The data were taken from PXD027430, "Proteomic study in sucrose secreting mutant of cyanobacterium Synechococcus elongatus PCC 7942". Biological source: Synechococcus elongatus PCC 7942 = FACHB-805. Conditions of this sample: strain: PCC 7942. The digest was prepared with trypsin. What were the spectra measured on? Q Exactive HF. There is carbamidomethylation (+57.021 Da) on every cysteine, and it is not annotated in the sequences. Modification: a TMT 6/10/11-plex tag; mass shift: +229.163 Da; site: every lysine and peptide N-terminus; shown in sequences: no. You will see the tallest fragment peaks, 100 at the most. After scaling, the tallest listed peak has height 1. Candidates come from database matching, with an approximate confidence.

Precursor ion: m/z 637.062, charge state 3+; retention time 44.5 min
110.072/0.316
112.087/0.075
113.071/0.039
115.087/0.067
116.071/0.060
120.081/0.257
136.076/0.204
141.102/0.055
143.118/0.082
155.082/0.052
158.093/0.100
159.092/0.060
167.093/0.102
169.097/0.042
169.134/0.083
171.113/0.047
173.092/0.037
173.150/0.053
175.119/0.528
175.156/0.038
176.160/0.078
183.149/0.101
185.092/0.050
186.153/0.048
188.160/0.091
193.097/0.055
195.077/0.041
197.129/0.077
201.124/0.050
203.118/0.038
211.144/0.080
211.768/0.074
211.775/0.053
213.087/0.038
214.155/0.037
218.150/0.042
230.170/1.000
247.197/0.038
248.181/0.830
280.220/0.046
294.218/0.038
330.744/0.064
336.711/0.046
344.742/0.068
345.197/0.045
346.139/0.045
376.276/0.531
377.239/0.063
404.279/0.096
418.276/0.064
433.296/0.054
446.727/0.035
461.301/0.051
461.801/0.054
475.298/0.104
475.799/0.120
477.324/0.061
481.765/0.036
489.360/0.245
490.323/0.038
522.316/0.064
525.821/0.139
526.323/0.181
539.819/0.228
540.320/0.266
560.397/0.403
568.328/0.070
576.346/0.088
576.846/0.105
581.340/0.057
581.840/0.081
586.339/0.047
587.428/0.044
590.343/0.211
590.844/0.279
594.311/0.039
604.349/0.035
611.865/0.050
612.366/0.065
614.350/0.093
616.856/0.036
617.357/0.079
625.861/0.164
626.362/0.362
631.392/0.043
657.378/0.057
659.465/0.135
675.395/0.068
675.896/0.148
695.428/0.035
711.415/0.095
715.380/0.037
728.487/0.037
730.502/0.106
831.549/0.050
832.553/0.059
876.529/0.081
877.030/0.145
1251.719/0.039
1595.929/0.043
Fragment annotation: 376.28 y1 +K, 489.36 y2 +L, 560.40 y3 +A, 659.47 y4 +V, 730.50 y5 +A, 831.55 y6 +T, 587.43 b1 +K, 294.22 b1++, 344.74 b2++ +T, 418.28 b3++ +F, 475.30 b4++ +N, 539.82 b5++ +E, 590.34 b6++ +T, 625.86 b7++ +A, 675.40 b8++ +V, 581.34 b6-H2O++, 616.86 b7-H2O++, 631.39 parent-NH3+++, 120.08 imm. F, 230.17 cleaved tag, 475.80 b4++ iso1, 540.32 b5++ iso1, 581.84 b6-H2O++ iso1, 590.84 b6++ iso1
Shortlist: {"KTFNETAVALK": "99%"}
Modified residues: only the fixed ones | Formula: C79[13C]12H152N17[15N]3O23 | Share of listed intensity explained: 40% | From protein: Membrane-associated 30 kD protein-like (Synpcc7942_0794, Q31Q43)